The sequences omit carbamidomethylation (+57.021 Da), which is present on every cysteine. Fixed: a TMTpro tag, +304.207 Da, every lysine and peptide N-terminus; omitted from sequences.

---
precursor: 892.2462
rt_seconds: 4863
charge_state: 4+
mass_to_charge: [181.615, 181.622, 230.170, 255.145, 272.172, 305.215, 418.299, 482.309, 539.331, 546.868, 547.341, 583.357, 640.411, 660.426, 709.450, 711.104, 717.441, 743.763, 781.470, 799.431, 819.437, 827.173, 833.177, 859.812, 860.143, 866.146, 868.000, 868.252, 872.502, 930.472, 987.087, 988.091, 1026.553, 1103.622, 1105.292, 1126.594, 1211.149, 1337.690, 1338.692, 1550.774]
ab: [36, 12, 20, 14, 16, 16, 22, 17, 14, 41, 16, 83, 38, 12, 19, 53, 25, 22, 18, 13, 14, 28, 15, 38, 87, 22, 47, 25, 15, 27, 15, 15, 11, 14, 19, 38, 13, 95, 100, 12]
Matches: {"LELKPIDKS[Phospho]PDPNPVMTDTPIPR": "secure"}
Formula: C138[13C]21H265N32[15N]6O48PS; Calculated mass: 3564.9448 Da; Mass error: +3.0 ppm; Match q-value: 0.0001; Source protein: Neogenin (Neo1, P97798); Neutral mass: 3564.956 Da; Order not shown by the fragments: P5-D7, K8-D11, P12-N13, P14-V15, T17-D18, P20-I21, P22-R23
Assigned peaks: 272.17 [y2], 482.31 [y4], 583.36 [y5], 799.43 [y7], 930.47 [y8], 1126.59 [y10], 1337.69 [y12], 418.30 [b1], 547.34 [b2], 660.43 [b3], 546.87 [b4++], 709.45 [b7++], 743.76 [b11+++], 255.15 [y2-NH3], 305.22 [cleaved tag], 1338.69 [y12 M+1]

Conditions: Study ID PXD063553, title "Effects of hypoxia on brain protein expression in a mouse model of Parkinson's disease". The sample was sourced from Mus musculus. Sample details: strain: C57BL/6J; material: substantia nigra; extract: phosphopeptide enrichment (Fe-NTA); method: TMTpro multiplex, Orbitrap LC-MS/MS; mixed conditions: alpha-synuclein monomer or preformed fibril injection, normoxia (21% oxygen) or hypoxia (11% oxygen). Proteins were digested with trypsin. Fragmentation mode: HCD.